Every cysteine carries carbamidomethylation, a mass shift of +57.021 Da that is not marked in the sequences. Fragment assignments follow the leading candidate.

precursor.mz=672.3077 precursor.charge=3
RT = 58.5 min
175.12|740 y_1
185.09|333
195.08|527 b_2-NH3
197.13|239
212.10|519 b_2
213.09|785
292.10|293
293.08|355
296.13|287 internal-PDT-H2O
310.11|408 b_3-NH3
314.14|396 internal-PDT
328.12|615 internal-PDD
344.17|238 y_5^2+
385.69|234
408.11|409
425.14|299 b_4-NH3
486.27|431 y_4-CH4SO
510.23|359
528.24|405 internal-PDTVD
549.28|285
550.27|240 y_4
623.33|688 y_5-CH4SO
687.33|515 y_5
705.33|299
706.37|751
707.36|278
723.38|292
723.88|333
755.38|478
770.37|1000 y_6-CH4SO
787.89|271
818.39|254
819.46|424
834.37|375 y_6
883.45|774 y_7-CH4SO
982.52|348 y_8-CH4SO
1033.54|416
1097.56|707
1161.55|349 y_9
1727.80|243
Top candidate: NPDDPDTVDVIM(+15.99)HM(+15.99)LDR [90%]
Mods: oxidation on M12 and oxidation on M14
Chemical formula: C82H131N23O32S2
Explained intensity: 53%
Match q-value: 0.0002
Precursor neutral mass: 2013.901 Da
Order taken from the database: N1-P2, D3-V8, D9-I11, M14-D16

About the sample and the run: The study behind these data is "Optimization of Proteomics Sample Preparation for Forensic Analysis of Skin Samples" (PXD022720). The sample under study is from Homo sapiens. The study optimizes protein extraction and tryptic digestion of pooled human epidermal skin for forensic proteomics. Conditions compare surfactants (RapiGest vs ProteaseMAX, at two concentrations), digestion time (3 vs 16 hours) and digestion temperature (37 vs 50 °C). Sample details: material: epidermal skin (pooled from donors); extract: ProteaseMAX surfactant; time: 16 h trypsin digestion; digestion temperature: 37 °C. Digestion of the proteins employed trypsin. The data come from Q Exactive.